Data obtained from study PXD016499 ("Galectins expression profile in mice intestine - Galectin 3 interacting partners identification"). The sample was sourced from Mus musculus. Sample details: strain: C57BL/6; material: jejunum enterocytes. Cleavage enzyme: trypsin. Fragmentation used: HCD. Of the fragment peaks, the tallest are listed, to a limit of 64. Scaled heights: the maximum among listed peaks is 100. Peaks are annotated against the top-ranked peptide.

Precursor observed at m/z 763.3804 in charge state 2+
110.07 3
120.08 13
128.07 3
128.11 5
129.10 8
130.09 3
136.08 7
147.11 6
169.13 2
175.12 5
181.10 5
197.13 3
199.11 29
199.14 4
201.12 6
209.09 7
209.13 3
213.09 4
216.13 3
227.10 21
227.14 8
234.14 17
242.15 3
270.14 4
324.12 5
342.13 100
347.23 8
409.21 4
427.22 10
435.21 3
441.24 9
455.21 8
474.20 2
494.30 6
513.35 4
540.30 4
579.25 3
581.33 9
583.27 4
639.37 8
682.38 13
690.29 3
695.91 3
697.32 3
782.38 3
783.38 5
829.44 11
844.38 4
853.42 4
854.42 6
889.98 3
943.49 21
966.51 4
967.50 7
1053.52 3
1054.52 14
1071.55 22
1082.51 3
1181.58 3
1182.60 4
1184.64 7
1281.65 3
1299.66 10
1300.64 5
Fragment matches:
  147.11 y1 +K
  234.14 y2 +S
  347.23 y3 +I
  494.30 y4 +F
  581.33 y5 +S
  682.38 y6 +T
  829.44 y7 +F
  943.49 y8 +N
  1071.55 y9 +Q
  1184.64 y10 +I
  1299.66 y11 +D
  227.10 b2 +(+26)-EA
  342.13 b3 +D
  455.21 b4 +I
  583.27 b5 +Q
  844.38 b7 +NF
  129.10 y1-H2O
  130.09 y1-NH3
  216.13 y2-H2O
  1054.52 y9-NH3
  1281.65 y11-H2O
  209.09 b2-H2O
  324.12 b3-H2O
  128.07 a1
  199.11 a2
  427.22 a4
  201.12 int. IS
  242.15 int. IQ
  120.08 imm(F)
Match: (+26)-EADIQNFTSFISK
Estimated confidence: fairly confident
Modified residues: an acetaldehyde adduct on the N-terminus; Share of listed intensity explained: 71%; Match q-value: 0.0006; Stretches of unproven order: E1-A2